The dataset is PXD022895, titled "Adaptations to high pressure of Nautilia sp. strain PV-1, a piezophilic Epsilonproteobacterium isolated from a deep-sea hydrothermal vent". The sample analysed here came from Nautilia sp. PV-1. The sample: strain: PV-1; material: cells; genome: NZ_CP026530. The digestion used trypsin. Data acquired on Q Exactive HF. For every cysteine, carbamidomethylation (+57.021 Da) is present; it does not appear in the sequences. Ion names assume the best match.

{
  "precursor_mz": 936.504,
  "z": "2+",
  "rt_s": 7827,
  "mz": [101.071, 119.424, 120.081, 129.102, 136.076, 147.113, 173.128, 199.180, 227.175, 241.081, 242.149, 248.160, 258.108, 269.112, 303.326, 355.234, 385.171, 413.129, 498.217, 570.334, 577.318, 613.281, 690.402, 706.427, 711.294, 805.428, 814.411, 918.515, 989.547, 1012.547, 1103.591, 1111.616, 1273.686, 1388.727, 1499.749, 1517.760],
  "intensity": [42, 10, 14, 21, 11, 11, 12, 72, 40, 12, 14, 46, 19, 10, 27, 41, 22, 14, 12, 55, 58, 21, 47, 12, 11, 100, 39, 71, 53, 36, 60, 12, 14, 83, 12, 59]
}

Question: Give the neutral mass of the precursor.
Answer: With 1.00728 as the proton mass, (m/z − 1.00728) × 2 = 1870.993 Da.

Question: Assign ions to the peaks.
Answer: {"805.43": "y7", "1388.73": "y13", "199.18": "a2", "918.52": "y8", "1517.76": "y14", "577.32": "y5", "989.55": "y9", "690.40": "y6", "248.16": "y2", "101.07": "immonium Q", "355.23": "b3", "227.18": "b2", "814.41": "y15-H2O 2+", "129.10": "y1-H2O", "258.11": "int QE", "242.15": "int LQ", "1499.75": "y14-H2O", "147.11": "y1"}

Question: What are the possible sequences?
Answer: ILQENGIDAIDISEITK (confidence 0.99)

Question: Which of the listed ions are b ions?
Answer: b2 and b3.

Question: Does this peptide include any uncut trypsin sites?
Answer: No missed sites.

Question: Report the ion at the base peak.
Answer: The peak at m/z 805.428 is y7: the last 7 residues (DISEITK), charge 1+.

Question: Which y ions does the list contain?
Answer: y1, y2, y5, y6, y7, y8, y9, y13 and y14.